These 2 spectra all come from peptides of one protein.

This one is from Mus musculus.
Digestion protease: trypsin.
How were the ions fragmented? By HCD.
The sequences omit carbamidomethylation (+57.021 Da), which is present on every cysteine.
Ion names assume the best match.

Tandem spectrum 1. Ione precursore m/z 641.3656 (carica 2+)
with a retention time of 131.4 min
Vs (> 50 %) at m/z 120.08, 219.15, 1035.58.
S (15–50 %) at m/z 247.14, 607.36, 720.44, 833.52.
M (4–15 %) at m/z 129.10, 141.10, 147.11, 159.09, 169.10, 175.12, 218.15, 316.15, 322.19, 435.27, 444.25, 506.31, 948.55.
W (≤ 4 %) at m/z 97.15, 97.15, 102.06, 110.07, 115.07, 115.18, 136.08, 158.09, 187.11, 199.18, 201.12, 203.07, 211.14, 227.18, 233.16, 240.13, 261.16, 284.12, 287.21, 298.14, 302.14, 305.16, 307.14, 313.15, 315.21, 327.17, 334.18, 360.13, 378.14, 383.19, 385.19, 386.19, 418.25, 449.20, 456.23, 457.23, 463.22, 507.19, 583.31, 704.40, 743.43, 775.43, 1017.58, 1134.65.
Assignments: 175.12 (y1 +R); 322.19 (y2 +F); 435.27 (y3 +L); 506.31 (y4 +A); 607.36 (y5 +T); 720.44 (y6 +L); 833.52 (y7 +L); 948.55 (y8 +D); 1035.58 (y9 +S); 1134.65 (y10 +V); 247.14 (b2 +FV); 334.18 (b3 +S); 449.20 (b4 +D); 158.09 (y1-17); 305.16 (y2-17); 418.25 (y3-17); 1017.58 (y9-18); 219.15 (a2); 169.10 (internal-VS-18); 187.11 (internal-VS); 199.18 (internal-LL-28); 203.07 (internal-SD); 227.18 (internal-LL); 233.16 (internal-LF-28); 261.16 (internal-LF); 284.12 (internal-VSD-18); 298.14 (internal-SDL-18); 302.14 (internal-VSD); 316.15 (internal-SDL); 120.08 (imm. F)
Top hit: FVSDLLTALFR
Confidence in the match: 99%

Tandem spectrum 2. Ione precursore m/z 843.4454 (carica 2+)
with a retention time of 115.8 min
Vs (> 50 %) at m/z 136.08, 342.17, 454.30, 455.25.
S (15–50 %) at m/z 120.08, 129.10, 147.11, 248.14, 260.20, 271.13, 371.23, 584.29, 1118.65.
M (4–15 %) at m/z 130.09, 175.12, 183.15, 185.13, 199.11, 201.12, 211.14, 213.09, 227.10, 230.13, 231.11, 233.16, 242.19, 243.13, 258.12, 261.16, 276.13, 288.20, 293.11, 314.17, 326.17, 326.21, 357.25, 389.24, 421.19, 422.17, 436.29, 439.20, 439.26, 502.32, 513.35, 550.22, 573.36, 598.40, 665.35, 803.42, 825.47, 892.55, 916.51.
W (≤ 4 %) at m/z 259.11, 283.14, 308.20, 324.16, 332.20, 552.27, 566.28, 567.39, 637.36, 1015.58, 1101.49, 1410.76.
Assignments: 147.11 (y1 +K); 260.20 (y2 +L); 357.25 (y3 +P); 454.30 (y4 +P); 567.39 (y5 +L); 892.55 (y8 +PDL); 1118.65 (y10 +PE); 1410.76 (y12 +YE); 276.13 (b2 +QF); 439.20 (b3 +Y); 129.10 (y1-18); 130.09 (y1-17); 242.19 (y2-18); 436.29 (y4-18); 258.12 (b2-18); 259.11 (b2-17); 421.19 (b3-18); 422.17 (b3-17); 550.22 (b4-18); 1101.49 (b9-18); 248.14 (a2); 183.15 (internal-LP-28); 199.11 (internal-EP-28); 211.14 (internal-LP); 213.09 (internal-PD); 227.10 (internal-EP); 293.11 (internal-YE); 308.20 (internal-LPP); 324.16 (internal-PEP); 326.17 (internal-PDL); 439.26 (internal-PDLL); 552.27 (internal-PEPDL); 665.35 (internal-PEPDLL); 120.08 (imm. F); 136.08 (imm. Y)
Top hit: QFYEPEPDLLPPLK
Confidence in the match: 99%

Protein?
Fanconi anemia group I protein homolog (Fanci, Q8K368).

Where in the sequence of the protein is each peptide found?
QFYEPEPDLLPPLK (632-645), FVSDLLTALFR (808-818).

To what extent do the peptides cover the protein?
25 of its 1330 residues (2%).